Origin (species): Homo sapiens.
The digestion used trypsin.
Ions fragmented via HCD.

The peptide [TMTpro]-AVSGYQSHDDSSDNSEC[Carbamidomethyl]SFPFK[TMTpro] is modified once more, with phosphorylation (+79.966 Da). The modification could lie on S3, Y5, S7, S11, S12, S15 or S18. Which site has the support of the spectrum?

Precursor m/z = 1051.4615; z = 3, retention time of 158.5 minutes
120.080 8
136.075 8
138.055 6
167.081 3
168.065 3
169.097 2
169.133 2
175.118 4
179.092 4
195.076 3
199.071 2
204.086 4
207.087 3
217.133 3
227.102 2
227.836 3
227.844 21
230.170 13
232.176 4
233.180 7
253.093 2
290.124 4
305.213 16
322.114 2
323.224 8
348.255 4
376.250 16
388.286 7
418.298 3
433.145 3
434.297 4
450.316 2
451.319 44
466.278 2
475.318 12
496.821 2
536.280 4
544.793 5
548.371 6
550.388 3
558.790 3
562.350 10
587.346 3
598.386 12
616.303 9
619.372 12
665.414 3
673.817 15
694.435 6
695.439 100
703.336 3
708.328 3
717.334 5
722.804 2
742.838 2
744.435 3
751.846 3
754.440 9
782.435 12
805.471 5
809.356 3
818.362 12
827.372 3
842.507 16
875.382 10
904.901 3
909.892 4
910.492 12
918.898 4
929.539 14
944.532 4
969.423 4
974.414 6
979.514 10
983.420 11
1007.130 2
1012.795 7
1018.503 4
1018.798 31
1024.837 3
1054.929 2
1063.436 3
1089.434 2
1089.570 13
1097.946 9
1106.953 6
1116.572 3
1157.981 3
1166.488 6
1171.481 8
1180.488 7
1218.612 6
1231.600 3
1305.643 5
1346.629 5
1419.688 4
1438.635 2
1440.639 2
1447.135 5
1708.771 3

The modification resides on S7; written in full, [TMTpro]-AVSGYQS[Phospho]HDDSSDNSEC[Carbamidomethyl]SFPFK[TMTpro]. b5 at 782.435 and b6 at 910.492 can be matched with the modification on S7, but not with it on Y5. Evidence: b4 at 619.372, b5 at 782.435 and b6 at 910.492. Fits S7. Does not fit S3. Fits S7, not S11: b10^2 at 722.804 and y12 at 1708.771.

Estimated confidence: high, 99%
Matched peaks:
imm(F)	120.080
imm(Y)	136.075
int HD	253.093
whole tag	305.213
a1	348.255
b1	376.250
y1	451.319
b2	475.318
y6-H2O^2	536.280
b8-H3PO4^2	558.790
b3	562.350
y2	598.386
b9-H3PO4^2	616.303
b4	619.372
b10-H3PO4^2	673.817
y3	695.439
b11-H3PO4^2	717.334
b10^2	722.804
a5	754.440
b5	782.435
b13-H3PO4^2	818.362
y4	842.507
b14-H3PO4^2	875.382
b6	910.492
b15-H3PO4^2	918.898
y5	929.539
b7-H3PO4	979.514
b16-H3PO4^2	983.420
prec-H3PO4^3	1018.798
b17-H3PO4^2	1063.436
y6	1089.570
b18-H3PO4^2	1106.953
b8-H3PO4	1116.572
b19-H3PO4^2	1180.488
y7	1218.612
b9-H3PO4	1231.600
y8	1305.643
b10-H3PO4	1346.629
y9	1419.688
y12	1708.771